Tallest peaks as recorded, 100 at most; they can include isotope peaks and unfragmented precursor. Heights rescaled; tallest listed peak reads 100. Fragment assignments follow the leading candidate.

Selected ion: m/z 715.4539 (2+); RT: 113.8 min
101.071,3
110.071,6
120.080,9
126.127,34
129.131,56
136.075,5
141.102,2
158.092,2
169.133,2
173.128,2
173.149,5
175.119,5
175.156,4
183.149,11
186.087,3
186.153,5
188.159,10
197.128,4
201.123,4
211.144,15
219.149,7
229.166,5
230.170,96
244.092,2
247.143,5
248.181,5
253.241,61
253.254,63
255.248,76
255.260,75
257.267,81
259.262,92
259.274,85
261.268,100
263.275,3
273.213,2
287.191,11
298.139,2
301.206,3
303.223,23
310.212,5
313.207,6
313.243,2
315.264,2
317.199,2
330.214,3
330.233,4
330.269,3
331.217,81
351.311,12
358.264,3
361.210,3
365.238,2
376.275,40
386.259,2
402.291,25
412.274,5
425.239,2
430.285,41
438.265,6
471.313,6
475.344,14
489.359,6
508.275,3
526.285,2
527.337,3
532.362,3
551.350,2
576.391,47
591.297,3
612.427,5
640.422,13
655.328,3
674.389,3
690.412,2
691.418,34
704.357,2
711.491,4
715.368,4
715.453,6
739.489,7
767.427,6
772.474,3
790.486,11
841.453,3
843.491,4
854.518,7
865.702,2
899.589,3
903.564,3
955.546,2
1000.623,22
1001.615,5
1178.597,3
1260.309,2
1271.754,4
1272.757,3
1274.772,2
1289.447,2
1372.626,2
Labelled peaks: 376.275 [y1 +K[TMT6plex]], 475.344 [y2 +V], 576.391 [y3 +T], 691.418 [y4 +N[Deamidated]], 790.486 [y5 +V], 903.564 [y6 +L], 1000.623 [y7 +P], 331.217 [b1 +[TMT6plex]-T], 430.285 [b2 +V], 527.337 [b3 +P], 640.422 [b4 +L], 739.489 [b5 +V], 854.518 [b6 +N[Deamidated]], 358.264 [y1-18], 674.389 [y4-17], 772.474 [y5-18], 412.274 [b2-18], 303.223 [a1], 402.291 [a2], 612.427 [a4], 711.491 [a5], 715.453 [p(2+)], 310.212 [int(VPL)], 425.239 [int(PLVN[Deamidated])], 526.285 [int(PLVN[Deamidated]T)], 230.170 [intact tag], 126.127 [reporter ion], 129.131 [reporter ion]
Call: [TMT6plex]-TVPLVN[Deamidated]TVK[TMT6plex] 0.99
Calculated mass: 1428.8958 Da | Precursor mass error: -1.8 ppm | Organism: Mytilus galloprovincialis | Observed mass: 1428.893 Da

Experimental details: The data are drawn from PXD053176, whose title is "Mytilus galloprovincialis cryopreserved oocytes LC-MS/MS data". Sampled organism(s): Mytilus galloprovincialis. Sample details: material: oocytes; multiplexed conditions: seawater control, DMSO 1.5 M, ethylene glycol 1.5 M, each cryoprotectant with flash freezing or monitored slow freezing; fraction: 5. Proteins were proteolysed with trypsin. Run on LTQ Orbitrap Elite.